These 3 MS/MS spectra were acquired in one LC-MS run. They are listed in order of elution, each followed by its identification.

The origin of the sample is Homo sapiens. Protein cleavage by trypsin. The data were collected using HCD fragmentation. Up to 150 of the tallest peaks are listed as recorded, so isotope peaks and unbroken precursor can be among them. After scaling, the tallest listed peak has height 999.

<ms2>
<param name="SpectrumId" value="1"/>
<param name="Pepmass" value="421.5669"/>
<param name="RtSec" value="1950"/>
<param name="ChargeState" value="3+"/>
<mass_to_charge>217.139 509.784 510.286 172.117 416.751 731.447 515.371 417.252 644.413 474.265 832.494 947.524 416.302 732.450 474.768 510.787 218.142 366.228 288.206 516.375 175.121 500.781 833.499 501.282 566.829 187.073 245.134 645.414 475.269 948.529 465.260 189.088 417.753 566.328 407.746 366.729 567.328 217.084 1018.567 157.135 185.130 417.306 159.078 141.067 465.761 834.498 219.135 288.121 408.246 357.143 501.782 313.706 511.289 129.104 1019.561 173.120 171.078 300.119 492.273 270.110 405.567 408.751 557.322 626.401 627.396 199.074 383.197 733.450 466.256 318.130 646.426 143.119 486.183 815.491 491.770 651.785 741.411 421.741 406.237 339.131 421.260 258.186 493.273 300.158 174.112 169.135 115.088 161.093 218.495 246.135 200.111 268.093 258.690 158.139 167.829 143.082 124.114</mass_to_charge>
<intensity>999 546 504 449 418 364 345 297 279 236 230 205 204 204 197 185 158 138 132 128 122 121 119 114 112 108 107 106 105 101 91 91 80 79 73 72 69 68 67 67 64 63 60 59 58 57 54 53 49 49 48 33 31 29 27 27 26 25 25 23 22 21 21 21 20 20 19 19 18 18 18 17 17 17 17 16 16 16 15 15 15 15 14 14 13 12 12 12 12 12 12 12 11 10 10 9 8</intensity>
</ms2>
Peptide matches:
  MIADTSEVKLR (prob. 0.99)
Monoisotopic mass: 1261.6700 Da
Protein match: Protein mab-21-like 2 (MAB21L2, Q9Y586)
Marked peaks:
internal IA-CO	157.135
internal IA-CO iso1	158.139
internal AD-CO	159.078
internal TS-CO	161.093
internal TS-H2O	171.078
y1	175.121
internal IA	185.130
internal AD	187.073
internal TS	189.088
internal DT-H2O	199.074
internal DT	217.084
a2	217.139
a2 iso1	218.142
b2	245.134
b2 iso1	246.135
y4++	258.186
internal ADT-H2O	270.110
internal ADT	288.121
y2	288.206
internal TSE-H2O	300.119
internal IAD	300.158
y5-H2O++	313.706
internal TSE	318.130
y6++	366.228
y6++ iso1	366.729
y7-H2O++	407.746
y7-H2O++ iso1	408.246
y7-H2O++ iso2	408.751
y3	416.302
y7++	416.751
y7++ iso1	417.252
y3 iso1	417.306
y7++ iso2	417.753
y8-H2O++	465.260
y8-H2O++ iso1	465.761
y8++	474.265
y8++ iso1	474.768
y8++ iso2	475.269
y9-H2O++	500.781
y9-H2O++ iso1	501.282
y9-H2O++ iso2	501.782
y9++	509.784
y9++ iso1	510.286
y9++ iso2	510.787
y9++ iso3	511.289
y4	515.371
y4 iso1	516.375
y10-H2O++	557.322
y10++	566.328
y5-H2O	626.401
y5	644.413
y5 iso1	645.414
y6	731.447
y6 iso1	732.450
y6 iso2	733.450
y7	832.494
y7 iso1	833.499
y7 iso2	834.498
y8	947.524
y8 iso1	948.529
y9	1018.567

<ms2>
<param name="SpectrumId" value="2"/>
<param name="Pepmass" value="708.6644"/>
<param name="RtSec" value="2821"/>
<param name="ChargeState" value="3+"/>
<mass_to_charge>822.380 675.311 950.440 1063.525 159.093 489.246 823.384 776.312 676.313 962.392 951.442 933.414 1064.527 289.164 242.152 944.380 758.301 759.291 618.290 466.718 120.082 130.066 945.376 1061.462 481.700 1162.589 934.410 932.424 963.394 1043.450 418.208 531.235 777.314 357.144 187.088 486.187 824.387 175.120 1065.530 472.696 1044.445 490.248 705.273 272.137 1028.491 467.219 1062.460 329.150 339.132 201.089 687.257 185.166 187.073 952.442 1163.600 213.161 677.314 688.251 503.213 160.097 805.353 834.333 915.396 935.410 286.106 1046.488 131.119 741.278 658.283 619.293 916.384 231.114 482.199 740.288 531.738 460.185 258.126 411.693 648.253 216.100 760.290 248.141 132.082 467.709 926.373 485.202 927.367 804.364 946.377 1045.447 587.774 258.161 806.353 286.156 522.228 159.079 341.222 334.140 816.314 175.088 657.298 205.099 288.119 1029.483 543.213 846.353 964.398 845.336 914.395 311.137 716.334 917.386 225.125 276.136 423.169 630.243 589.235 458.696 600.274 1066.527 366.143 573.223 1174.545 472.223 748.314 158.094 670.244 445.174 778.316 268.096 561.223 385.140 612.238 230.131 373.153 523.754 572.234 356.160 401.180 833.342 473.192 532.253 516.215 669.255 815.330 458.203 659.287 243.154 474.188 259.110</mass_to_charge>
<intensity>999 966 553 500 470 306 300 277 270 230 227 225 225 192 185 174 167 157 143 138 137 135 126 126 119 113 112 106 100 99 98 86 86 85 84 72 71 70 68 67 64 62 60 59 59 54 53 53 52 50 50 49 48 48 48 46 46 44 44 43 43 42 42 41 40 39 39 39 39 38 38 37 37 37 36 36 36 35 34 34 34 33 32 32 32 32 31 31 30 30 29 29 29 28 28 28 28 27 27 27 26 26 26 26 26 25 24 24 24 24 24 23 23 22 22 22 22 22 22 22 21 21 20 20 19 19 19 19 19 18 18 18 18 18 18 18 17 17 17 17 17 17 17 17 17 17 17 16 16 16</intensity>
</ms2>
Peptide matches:
  QSSAESDAWVLQFGEAENR (prob. 0.99)
Monoisotopic mass: 2122.9556 Da
Protein match: Protein mab-21-like 2 (MAB21L2, Q9Y586)
Marked peaks:
F immonium	120.082
y1-NH3	158.094
internal SA	159.079
W immonium	159.093
W immonium iso1	160.097
y1	175.120
internal VL-CO	185.166
internal DA	187.073
internal AE	201.089
internal FG	205.099
internal VL	213.161
b2	216.100
internal AW-CO	230.131
internal LQ	242.152
internal LQ iso1	243.154
internal QF-CO	248.141
internal AW	258.126
internal WV-CO	258.161
y2-NH3	272.137
internal QF	276.136
b3-NH3	286.106
internal WV	286.156
internal SAE	288.119
y2	289.164
y6-H2O++	329.150
internal FGE	334.140
internal VLQ	341.222
b4-H2O	356.160
b4-NH3	357.144
internal DAW	373.153
y3-NH3	401.180
y7++	411.693
y3	418.208
internal SDAW	460.185
y8-H2O++	466.718
y8-H2O++ iso1	467.219
y4-NH3	472.223
b5-H2O	485.202
b5-NH3	486.187
y4	489.246
y4 iso1	490.248
b5	503.213
y9-NH3++	523.754
b6-H2O	572.234
b6-NH3	573.223
y5-H2O	600.274
y5	618.290
y5 iso1	619.293
y6-H2O	657.298
y6-NH3	658.283
y6-NH3 iso1	659.287
y6	675.311
y6 iso1	676.313
y6 iso2	677.314
b7-H2O	687.257
b7-NH3	688.251
b7	705.273
a8	748.314
b8-H2O	758.301
b8-NH3	759.291
b8-NH3 iso1	760.290
b8	776.312
b8 iso1	777.314
b8 iso2	778.316
y7-H2O	804.364
y7-NH3	805.353
y7-NH3 iso1	806.353
y7	822.380
y7 iso1	823.384
y7 iso2	824.387
y8-H2O	932.424
y8-NH3	933.414
y8-NH3 iso1	934.410
y8-NH3 iso2	935.410
b9-H2O	944.380
b9-H2O iso1	945.376
b9-H2O iso2	946.377
y8	950.440
y8 iso1	951.442
y8 iso2	952.442
b9	962.392
b9 iso1	963.394
b9 iso2	964.398
b10-H2O	1043.450
b10-H2O iso1	1044.445
b10-H2O iso2	1045.447
b10	1061.462
b10 iso1	1062.460
y9	1063.525
y9 iso1	1064.527
y9 iso2	1065.530
y9 iso3	1066.527
y10	1162.589
y10 iso1	1163.600
b11	1174.545

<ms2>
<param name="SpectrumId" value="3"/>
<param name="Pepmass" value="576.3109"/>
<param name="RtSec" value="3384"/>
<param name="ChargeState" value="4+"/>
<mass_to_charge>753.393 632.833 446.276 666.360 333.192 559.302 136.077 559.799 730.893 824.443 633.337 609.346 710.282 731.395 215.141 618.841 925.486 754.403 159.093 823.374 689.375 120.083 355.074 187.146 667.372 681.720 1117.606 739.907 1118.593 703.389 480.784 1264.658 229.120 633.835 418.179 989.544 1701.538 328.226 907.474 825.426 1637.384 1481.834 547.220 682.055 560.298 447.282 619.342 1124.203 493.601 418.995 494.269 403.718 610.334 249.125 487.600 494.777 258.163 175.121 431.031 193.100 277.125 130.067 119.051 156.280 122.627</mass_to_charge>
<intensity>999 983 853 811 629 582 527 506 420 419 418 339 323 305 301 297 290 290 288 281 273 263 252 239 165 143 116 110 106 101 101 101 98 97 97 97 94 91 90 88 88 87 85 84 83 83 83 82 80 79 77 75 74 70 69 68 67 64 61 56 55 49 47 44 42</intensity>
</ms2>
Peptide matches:
  KRSMSLWVEFITASGYLSAR (prob. 0.99)
Monoisotopic mass: 2301.1940 Da
Marked peaks:
F immonium	120.083
Y immonium	136.077
W immonium	159.093
y1	175.121
internal IT-CO	187.146
internal IT	215.141
internal VE	229.120
y3	333.192
y8-H2O++	403.718
y4	446.276
y4 iso1	447.282
b12+++	493.601
b9++	559.302
b9++ iso1	559.799
b9++ iso2	560.298
y5	609.346
b10++	632.833
b10++ iso1	633.337
b10++ iso2	633.835
y6	666.360
b11++	689.375
b6	703.389
b12-H2O++	730.893
b12-H2O++ iso1	731.395
b12++	739.907
y7	753.393
y7 iso1	754.403
y8	824.443
y9-H2O	907.474
y9	925.486
b9	1117.606
b10	1264.658